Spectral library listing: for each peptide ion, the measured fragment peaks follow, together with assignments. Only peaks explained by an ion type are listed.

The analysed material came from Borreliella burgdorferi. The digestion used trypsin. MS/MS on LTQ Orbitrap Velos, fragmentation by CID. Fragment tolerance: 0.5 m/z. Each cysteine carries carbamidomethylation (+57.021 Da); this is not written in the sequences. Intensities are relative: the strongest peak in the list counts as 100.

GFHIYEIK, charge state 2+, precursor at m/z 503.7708
177.1 <4> a2
242.3 <6> y2-H2O
260.3 <44> y2
324.3 <15> b3-H2O or y5-H2O++
342.3 <22> b3
371.4 <2> y3-H2O
389.4 <3> y3
401.9 <100> y6++
427.3 <4> a4
455.3 <12> b4
456.3 <2> b4 13C
475.3 <3> y7++
495.0 <12> p-H2O++
552.3 <24> y4
553.4 <5> y4 13C
618.2 <5> b5
619.3 <1> b5 13C
665.5 <34> y5
666.4 <10> y5 13C
719.4 <3> a6
729.3 <3> b6-H2O
747.3 <75> b6
748.3 <24> b6 13C
802.4 <14> y6
803.5 <4> y6 13C
860.5 <11> b7
861.4 <4> b7 13C
P(correct): 0.99

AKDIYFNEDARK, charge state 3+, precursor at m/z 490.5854
200.1 <3> b2
374.4 <4> y3
411.3 <24> b4-NH3
467.2 <10> y11+++
472.4 <17> y4-NH3
482.2 <11> b8-H2O++
521.9 <14> y8++
578.5 <12> y9++
591.3 <3> b5
618.3 <3> y5
636.0 <100> y10++
P(correct): 0.99

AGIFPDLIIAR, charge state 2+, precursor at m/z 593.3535
242.2 <8> b3
361.2 <19> a4
389.2 <19> b4
390.3 <3> b4 13C
472.9 <39> y8++
584.1 <16> p-H2O++
714.3 <3> b7
797.5 <100> y7
798.5 <32> y7 13C
827.5 <4> b8
940.5 <3> b9
944.5 <22> y8
945.7 <12> y8 13C
P(correct): 0.99

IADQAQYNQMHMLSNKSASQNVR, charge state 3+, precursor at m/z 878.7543
545.9 <8> y10++
602.5 <7> y11++
667.8 <7> y12++
674.3 <7> y6
736.6 <17> y13++ or y19+++
761.5 <28> y7
762.4 <10> y7 13C
802.2 <15> y14++
817.6 <52> y21+++
841.3 <31> y22+++
866.2 <16> y15++
923.2 <69> y16++
1004.7 <100> y17++
1060.2 <39> b19++
1068.7 <69> y18++
1090.6 <6> y10
1104.3 <69> y19++
1168.3 <9> y20++
1225.8 <23> y21++
1261.4 <6> y22++
P(correct): 0.99